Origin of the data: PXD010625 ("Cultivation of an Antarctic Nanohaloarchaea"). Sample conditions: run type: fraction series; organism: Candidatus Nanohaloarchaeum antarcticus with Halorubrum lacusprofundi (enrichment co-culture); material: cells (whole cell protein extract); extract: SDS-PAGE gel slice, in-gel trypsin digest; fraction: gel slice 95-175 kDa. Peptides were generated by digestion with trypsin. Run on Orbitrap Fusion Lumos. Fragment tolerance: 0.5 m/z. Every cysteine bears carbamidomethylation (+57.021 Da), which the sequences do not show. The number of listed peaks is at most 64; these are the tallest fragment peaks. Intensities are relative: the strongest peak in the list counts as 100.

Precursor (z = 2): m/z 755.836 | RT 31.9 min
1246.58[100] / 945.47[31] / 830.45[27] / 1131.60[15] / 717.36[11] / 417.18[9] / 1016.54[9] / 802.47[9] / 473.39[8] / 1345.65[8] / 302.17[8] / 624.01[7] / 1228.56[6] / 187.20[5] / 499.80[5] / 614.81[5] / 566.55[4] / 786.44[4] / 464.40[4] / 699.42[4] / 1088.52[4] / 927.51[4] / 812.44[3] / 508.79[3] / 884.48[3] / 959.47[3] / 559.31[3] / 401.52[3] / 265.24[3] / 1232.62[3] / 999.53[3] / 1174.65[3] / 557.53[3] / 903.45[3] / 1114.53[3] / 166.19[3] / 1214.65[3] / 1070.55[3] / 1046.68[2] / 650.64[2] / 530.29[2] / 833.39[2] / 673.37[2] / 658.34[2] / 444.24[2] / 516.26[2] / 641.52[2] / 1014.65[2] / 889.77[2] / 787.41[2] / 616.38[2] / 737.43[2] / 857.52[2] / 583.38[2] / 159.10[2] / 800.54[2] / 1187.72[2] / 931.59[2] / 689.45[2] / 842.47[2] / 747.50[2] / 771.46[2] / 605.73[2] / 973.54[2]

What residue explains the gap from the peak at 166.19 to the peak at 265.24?
A gap of 99.05 fits valine (V), residue mass 99.07.

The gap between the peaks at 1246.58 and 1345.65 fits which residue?
Observed difference: 99.07. Matching residue: valine (V). Residue mass: 99.07.

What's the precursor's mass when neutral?
The neutral mass is 1509.657 Da, from (m/z − 1.00728) × 2.

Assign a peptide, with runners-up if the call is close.
* GTERDGTIDADDVF (confidence 99%)

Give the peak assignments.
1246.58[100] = b12 / 945.47[31] = b9 / 830.45[27] = b8 / 1131.60[15] = b11 / 717.36[11] = b7 / 417.18[9] = none / 1016.54[9] = b10 / 802.47[9] = a8 / 473.39[8] = none / 1345.65[8] = b13 / 302.17[8] = none / 624.01[7] = none / 1228.56[6] = b12-H2O / 187.20[5] = none / 499.80[5] = none / 614.81[5] = none / 566.55[4] = none / 786.44[4] = none / 464.40[4] = none / 699.42[4] = b7-H2O / 1088.52[4] = none / 927.51[4] = b9-H2O / 812.44[3] = b8-H2O / 508.79[3] = none / 884.48[3] = none / 959.47[3] = none / 559.31[3] = b5 / 401.52[3] = none / 265.24[3] = y2 / 1232.62[3] = none / 999.53[3] = b10-NH3 / 1174.65[3] = none / 557.53[3] = none / 903.45[3] = none / 1114.53[3] = b11-NH3 / 166.19[3] = y1 / 1214.65[3] = none / 1070.55[3] = none / 1046.68[2] = none / 650.64[2] = none / 530.29[2] = none / 833.39[2] = none / 673.37[2] = none / 658.34[2] = none / 444.24[2] = b4 / 516.26[2] = none / 641.52[2] = none / 1014.65[2] = none / 889.77[2] = none / 787.41[2] = none / 616.38[2] = b6 / 737.43[2] = none / 857.52[2] = none / 583.38[2] = none / 159.10[2] = b2 / 800.54[2] = none / 1187.72[2] = none / 931.59[2] = none / 689.45[2] = none / 842.47[2] = none / 747.50[2] = none / 771.46[2] = none / 605.73[2] = none / 973.54[2] = none

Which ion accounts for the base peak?
Ion: b12. m/z: 1246.58. Corresponds to the first 12 residues (GTERDGTIDADD), charge 1+.

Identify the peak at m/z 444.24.
mz=444.24; ion=b4; description=the first 4 residues (GTER), charge 1+

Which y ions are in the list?
y1 and y2.

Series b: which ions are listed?
b2, b4, b5, b6, b7, b8, b9, b10, b11, b12 and b13.